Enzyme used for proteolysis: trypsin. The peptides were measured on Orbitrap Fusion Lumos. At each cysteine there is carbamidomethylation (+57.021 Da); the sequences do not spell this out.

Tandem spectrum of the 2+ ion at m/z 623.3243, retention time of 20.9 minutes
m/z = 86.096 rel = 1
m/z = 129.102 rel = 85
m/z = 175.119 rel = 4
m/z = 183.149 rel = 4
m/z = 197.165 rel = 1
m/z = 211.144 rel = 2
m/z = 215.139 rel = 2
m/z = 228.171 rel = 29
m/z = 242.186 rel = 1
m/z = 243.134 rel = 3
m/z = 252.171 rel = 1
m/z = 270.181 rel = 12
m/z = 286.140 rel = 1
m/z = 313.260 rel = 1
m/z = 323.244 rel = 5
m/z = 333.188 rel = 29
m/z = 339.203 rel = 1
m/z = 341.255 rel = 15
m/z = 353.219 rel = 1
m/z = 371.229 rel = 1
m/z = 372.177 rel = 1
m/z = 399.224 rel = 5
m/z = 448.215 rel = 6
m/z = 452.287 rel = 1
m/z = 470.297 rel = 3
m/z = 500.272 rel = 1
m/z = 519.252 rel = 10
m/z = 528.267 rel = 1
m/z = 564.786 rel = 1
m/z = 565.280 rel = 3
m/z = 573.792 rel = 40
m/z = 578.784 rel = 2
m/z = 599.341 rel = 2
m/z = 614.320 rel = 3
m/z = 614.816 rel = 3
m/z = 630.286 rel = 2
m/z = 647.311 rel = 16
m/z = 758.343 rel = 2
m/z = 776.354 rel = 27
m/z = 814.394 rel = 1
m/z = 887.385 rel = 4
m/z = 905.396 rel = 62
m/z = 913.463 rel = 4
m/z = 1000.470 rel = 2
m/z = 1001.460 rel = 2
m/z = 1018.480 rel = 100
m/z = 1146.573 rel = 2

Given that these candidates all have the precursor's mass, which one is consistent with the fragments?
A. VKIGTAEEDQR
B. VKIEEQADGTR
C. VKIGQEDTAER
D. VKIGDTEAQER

The answer is B, VKIEEQADGTR. Tally of matched b and y ions: 7 for A, 15 for B, 7 for C and 7 for D.

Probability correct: 99%
Ion assignments: 86.096 imm. L/I | 175.119 y1 | 211.144 b2-NH3 | 215.139 int. IE-CO | 228.171 b2 | 242.186 int. KI | 243.134 int. IE | 313.260 a3 | 323.244 b3-H2O | 333.188 y3 | 341.255 b3 | 353.219 int. KIE-H2O | 371.229 int. KIE | 372.177 int. IEE | 448.215 y4 | 452.287 b4-H2O | 470.297 b4 | 500.272 int. KIEE | 519.252 y5 | 564.786 y10-H2O^2+ | 565.280 y10-NH3^2+ | 573.792 y10^2+ | 599.341 b5 | 614.320 precursor-H2O^2+ | 614.816 precursor-NH3^2+ | 630.286 y6-NH3 | 647.311 y6 | 758.343 y7-H2O | 776.354 y7 | 887.385 y8-H2O | 905.396 y8 | 913.463 b8 | 1000.470 y9-H2O | 1001.460 y9-NH3 | 1018.480 y9 | 1146.573 y10